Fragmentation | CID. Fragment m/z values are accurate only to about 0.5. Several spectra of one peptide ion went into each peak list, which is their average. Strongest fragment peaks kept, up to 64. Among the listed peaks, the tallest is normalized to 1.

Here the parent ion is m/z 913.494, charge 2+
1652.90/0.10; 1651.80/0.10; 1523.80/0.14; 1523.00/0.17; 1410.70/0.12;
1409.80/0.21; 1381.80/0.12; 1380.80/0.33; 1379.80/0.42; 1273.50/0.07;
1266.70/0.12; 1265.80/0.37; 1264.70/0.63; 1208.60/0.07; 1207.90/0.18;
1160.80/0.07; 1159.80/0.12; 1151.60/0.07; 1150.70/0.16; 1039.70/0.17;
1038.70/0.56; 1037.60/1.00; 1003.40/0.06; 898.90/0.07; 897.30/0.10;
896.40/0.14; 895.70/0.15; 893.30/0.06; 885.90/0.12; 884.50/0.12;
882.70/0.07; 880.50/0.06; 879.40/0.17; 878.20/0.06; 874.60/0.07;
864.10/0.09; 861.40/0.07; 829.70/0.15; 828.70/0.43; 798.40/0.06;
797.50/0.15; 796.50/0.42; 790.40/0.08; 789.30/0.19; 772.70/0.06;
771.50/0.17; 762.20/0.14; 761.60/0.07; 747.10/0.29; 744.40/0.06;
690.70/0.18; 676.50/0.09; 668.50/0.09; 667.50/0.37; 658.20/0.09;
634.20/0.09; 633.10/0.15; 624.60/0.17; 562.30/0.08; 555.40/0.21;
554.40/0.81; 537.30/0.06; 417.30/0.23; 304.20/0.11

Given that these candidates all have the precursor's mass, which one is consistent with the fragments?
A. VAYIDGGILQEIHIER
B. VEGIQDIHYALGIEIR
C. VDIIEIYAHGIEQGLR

(A)
Matched ions (b and y): 23 for A, 5 for B and 3 for C.

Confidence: 99%
Fragment ions: y8 = 1037.60 | y4 = 554.40 | y11 = 1264.70 | y8 isotope = 1038.70 | y14++ = 828.70 | y6 = 796.50 | y12 = 1379.80 | y11 isotope = 1265.80 | y5 = 667.50 | y12 isotope = 1380.80 | y13++ = 747.10 | y3 = 417.30 | b13 = 1409.80 | y4 isotope = 555.40 | y12++ = 690.70 | y10 = 1207.90 | b8-H2O = 771.50 | b14 = 1523.00 | y9 = 1150.70 | y6 isotope = 797.50 | y11++ = 633.10 | b14 isotope = 1523.80 | b14++ = 762.20 | b11 = 1159.80 | b9-H2O = 884.50 | b13 isotope = 1410.70 | y2 = 304.20 | b15 isotope = 1652.90 | b15 = 1651.80 | y5 isotope = 668.50 | y15++ = 864.10 | b7 = 676.50 | b5 = 562.30 | b11 isotope = 1160.80 | y9 isotope = 1151.60 | a8 = 761.60 | a9 = 874.60 | y4-NH3 = 537.30